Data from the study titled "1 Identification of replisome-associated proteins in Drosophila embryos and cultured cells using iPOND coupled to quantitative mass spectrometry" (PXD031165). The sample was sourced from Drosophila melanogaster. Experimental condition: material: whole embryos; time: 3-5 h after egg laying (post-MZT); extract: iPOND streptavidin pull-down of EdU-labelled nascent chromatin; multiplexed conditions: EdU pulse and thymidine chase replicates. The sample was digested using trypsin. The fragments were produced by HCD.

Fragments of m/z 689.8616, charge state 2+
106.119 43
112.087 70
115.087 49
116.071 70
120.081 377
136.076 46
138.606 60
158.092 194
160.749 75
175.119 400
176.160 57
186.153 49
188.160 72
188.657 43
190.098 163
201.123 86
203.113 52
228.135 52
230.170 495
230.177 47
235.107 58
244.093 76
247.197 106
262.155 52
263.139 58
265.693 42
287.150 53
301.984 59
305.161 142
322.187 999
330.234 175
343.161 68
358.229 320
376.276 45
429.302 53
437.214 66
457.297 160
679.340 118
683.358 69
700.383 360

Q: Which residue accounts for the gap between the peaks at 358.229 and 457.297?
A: Subtraction gives 99.068, which matches the residue mass of valine (V) (99.068).

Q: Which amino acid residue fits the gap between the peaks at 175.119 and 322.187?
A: Gap 147.068: phenylalanine (F), residue mass 147.068.

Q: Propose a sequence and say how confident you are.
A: {"[TMT6plex]-QVQDIEDFR": 0.99}

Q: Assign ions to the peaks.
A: 112.087 (imm R-17); 120.081 (imm F); 158.092 (y1-17); 175.119 (y1); 228.135 (internal VQ); 230.170 (intact tag); 244.093 (internal QD); 305.161 (y2-17); 322.187 (y2); 330.234 (a1); 343.161 (internal VQD); 358.229 (b1); 429.302 (a2); 437.214 (y3); 457.297 (b2); 679.340 (y5); 683.358 (b4-17); 700.383 (b4)

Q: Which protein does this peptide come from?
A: Thymidylate synthase (Ts, O76511), residues 292 to 300.